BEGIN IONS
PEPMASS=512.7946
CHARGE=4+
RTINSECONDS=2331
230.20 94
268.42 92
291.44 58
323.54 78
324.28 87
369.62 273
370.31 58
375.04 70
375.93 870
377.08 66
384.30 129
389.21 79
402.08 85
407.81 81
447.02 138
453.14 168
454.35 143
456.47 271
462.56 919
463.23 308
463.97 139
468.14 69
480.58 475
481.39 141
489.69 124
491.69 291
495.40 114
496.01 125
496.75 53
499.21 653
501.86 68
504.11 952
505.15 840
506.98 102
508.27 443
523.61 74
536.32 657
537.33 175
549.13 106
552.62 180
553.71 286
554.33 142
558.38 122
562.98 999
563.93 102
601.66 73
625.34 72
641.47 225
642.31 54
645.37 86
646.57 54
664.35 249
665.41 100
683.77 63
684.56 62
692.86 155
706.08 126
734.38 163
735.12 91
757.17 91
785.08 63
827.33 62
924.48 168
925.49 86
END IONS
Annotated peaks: 536.32 y2, 664.35 y3, 827.33 y4, 924.48 y5, 463.23 y5 2+, 641.47 y6 2+, 706.08 y7 2+, 734.38 y8 2+, 785.08 y9 2+, 384.30 b5 2+, 562.98 b6 2+, 375.93 b6 3+, 692.86 b8 2+, 757.17 b9 2+, 508.27 p-H2O 4+, 537.33 y2 iso1, 665.41 y3 iso1, 925.49 y5 iso1
Proposed sequence: (tmt)-IHTGEK(tmt)PYQC(cam)K(tmt), 0.80; or (tmt)-LHTGEK(tmt)PYQC(cam)K(tmt), 0.15
These differ only by I and L, which have the same mass.

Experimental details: organism=Homo sapiens. Experimental condition: fraction: 18. The proteins were cleaved with trypsin. The fragmentation method was CID, and the measurements were made on Orbitrap Fusion Lumos. Low-resolution MS/MS; allow 0.5 m/z on fragment masses.